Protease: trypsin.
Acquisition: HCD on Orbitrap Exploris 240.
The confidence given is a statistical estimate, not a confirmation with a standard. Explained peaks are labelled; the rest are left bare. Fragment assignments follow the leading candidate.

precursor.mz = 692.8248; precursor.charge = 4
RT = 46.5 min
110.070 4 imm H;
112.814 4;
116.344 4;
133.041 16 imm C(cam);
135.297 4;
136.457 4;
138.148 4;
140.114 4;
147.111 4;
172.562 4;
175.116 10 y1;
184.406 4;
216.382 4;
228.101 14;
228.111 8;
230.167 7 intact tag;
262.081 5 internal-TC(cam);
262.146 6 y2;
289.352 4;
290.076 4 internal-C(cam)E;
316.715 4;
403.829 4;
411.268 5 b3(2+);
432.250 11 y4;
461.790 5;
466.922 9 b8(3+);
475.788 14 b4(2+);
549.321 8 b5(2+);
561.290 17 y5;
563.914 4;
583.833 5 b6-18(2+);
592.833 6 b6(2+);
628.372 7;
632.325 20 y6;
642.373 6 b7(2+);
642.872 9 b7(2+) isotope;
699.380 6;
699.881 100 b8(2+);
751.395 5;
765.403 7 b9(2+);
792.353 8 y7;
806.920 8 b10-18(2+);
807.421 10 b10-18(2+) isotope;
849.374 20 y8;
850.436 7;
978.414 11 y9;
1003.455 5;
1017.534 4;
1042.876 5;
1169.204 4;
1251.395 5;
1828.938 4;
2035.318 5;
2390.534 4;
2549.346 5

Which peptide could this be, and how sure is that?
(tmt)-PK(tmt)HEFSVDMTC(cam)EGC(cam)AEAVSR (high)

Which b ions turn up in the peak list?
b3, b4, b5, b6, b7, b8 and b9.